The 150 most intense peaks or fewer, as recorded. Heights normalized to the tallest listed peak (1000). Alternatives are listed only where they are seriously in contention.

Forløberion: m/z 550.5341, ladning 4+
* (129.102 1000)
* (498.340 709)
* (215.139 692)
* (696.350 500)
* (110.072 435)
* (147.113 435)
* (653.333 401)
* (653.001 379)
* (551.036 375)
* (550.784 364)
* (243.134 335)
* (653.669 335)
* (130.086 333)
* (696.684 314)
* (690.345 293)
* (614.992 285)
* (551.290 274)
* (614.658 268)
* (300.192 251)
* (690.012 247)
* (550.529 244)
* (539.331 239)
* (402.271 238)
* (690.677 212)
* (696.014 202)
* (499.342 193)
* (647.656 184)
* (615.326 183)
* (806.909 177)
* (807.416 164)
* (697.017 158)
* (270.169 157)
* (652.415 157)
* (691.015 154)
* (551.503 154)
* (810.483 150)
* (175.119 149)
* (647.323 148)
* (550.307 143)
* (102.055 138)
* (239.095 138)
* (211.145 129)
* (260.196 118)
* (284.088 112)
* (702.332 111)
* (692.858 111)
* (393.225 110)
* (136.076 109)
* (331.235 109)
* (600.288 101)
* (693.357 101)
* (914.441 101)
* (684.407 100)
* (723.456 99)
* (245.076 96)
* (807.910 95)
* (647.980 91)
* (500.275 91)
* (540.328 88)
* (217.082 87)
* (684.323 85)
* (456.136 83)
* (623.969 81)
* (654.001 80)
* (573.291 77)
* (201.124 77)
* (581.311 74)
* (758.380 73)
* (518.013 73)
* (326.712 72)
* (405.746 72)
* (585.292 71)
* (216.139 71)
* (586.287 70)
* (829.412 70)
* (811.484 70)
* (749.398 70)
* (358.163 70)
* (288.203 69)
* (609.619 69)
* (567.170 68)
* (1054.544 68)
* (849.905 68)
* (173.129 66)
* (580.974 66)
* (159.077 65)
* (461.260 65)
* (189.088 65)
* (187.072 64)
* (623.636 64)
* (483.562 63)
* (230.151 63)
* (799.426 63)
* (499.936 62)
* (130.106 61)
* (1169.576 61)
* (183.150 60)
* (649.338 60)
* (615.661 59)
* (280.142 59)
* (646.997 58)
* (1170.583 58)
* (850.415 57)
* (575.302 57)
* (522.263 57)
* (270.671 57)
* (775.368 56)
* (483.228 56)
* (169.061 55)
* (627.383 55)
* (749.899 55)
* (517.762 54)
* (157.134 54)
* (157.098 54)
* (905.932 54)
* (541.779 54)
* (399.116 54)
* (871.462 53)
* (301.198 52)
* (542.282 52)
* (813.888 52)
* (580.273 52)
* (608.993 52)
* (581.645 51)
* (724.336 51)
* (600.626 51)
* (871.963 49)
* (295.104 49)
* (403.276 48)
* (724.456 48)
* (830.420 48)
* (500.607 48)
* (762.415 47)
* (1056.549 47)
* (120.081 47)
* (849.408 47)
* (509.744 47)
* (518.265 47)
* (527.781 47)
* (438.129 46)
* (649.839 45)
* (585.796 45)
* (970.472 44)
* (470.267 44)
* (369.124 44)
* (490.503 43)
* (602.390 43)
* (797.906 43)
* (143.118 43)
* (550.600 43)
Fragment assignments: 147.113 (y1), 260.196 (y2), 331.235 (y3), 402.271 (y4), 539.331 (y5), 270.169 (y5 2+), 652.415 (y6), 326.712 (y6 2+), 723.456 (y7), 810.483 (y8), 405.746 (y8 2+), 470.267 (y9 2+), 1054.544 (y10), 527.781 (y10 2+), 1169.576 (y11), 585.292 (y11 2+), 649.338 (y12 2+), 692.858 (y13 2+), 749.398 (y14 2+), 499.936 (y14 3+), 806.909 (y15 2+), 580.974 (y16 3+), 614.658 (y17 3+), 653.001 (y18 3+), 696.014 (y19 3+), 522.263 (y19 4+), 243.134 (b2), 358.163 (b3), 702.332 (b6), 573.291 (b10 2+), 623.636 (b17 3+), 970.472 (b18 2+), 129.102 (y1-H2O), 130.086 (y1-NH3), 461.260 (y9-H2O 2+), 797.906 (y15-H2O 2+), 684.323 (b6-H2O), 215.139 (a2), 159.077 (int(SA)), 173.129 (int(LS-CO)), 189.088 (int(DT-CO)), 201.124 (int(LS)), 217.082 (int(DT)), 230.151 (int(TK)), 245.076 (int(ED)), 280.142 (int(HAA)), 393.225 (int(ALHA)), 102.055 (E immonium), 110.072 (H immonium), 130.106 (y1-H2O iso1), 270.671 (y5 2+ iso1), 403.276 (y4 iso1), 500.275 (y14 3+ iso1), 500.607 (y14 3+ iso2), 581.311 (y16 3+ iso1), 581.645 (y16 3+ iso2), 585.796 (y11 2+ iso1), 614.992 (y17 3+ iso1), 615.326 (y17 3+ iso2), 615.661 (y17 3+ iso3), 623.969 (b17 3+ iso1), 649.839 (y12 2+ iso1), 653.333 (y18 3+ iso1), 653.669 (y18 3+ iso2), 654.001 (y18 3+ iso3), 693.357 (y13 2+ iso1), 724.456 (y7 iso1), 749.899 (y14 2+ iso1), 807.416 (y15 2+ iso1), 811.484 (y8 iso1), 1170.583 (y11 iso1)
Best hit: IEDTKDLSKDDESALHAAIK [0.99]
PTMs: none | Elemental formula: C93H155N25O36 | Monoisotopic mass: 2198.1067 Da | Error: +0.3 ppm | Matched intensity: 53% | Cleavages seen: 19 of 19 | Organism: Burkholderia thailandensis | Order not fixed by the main ion series: none

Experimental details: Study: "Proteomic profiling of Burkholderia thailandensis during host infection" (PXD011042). Species in the dataset: Homo sapiens and Burkholderia thailandensis. Conditions of this sample: extract: total lysate (input); fraction: gel band 9. Digestion: trypsin. Spectrometer: Q Exactive.